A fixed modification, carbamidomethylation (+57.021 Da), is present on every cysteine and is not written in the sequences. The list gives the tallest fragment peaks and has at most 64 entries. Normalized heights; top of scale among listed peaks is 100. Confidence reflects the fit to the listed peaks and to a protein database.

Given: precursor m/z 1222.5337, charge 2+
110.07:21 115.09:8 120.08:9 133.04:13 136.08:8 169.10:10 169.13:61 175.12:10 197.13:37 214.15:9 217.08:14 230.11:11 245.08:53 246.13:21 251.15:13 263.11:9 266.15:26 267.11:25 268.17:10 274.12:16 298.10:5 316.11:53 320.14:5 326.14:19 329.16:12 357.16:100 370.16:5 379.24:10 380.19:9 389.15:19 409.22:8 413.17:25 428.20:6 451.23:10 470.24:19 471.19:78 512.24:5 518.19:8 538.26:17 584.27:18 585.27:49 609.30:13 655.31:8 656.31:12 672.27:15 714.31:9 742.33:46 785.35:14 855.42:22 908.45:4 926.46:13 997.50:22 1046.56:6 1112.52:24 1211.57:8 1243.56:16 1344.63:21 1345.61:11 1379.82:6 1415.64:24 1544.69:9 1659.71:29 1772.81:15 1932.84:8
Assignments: y(4) 471.19, y(5) 584.27, y(6) 655.31, y(7) 742.33, y(8) 855.42, y(9) 926.46, y(10) 997.50, y(11) 1112.52, y(12) 1243.56, y(13) 1344.63, y(14) 1415.64, y(15) 1544.69, y(16) 1659.71, y(17) 1772.81, y(18) 1932.84, b(2) 245.08, b(3) 316.11, b(4) 413.17, b(5) 512.24, b(6) 672.27, b(7) 785.35, y(9)-H2O 908.45, b(3)-H2O 298.10, a(2) 217.08, int(AP) 169.10, int(PV-CO) 169.13, int(PV) 197.13, int(CI-CO) 246.13, int(LH) 251.15, int(HE) 267.11, int(APV) 268.17, int(CI) 274.12, int(PVC) 357.16, int(LHE) 380.19, int(CID) 389.15, int(SALH) 409.22, int(APVC) 428.20, int(ALHE) 451.23, int(PVCI) 470.24, int(CIDE) 518.19, int(PVCID) 585.27, imm H 110.07, imm C(cam) 133.04
Putative IDs:
- DEAPVCIDEATMDAALSALHEAD	almost certain, 99%
Chemical formula: C100H158N26O41S2 | Backbone bonds with an ion: 18 of 22 | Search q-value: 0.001 | Observed mass: 2443.053 Da | Cleavage: one end was not made by the enzyme

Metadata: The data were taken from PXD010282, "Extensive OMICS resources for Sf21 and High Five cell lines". Organisms in this study: Spodoptera frugiperda and Trichoplusia ni. Experimental condition: strain: Sf21; material: cells; extract: tryptic peptides, high pH reversed-phase prefractionated; method: MaxQuant Andromeda peak list, HCD FTMS. The peptides come from proteins digested with trypsin. The software merged each recognised isotope cluster into one peak at charge 1.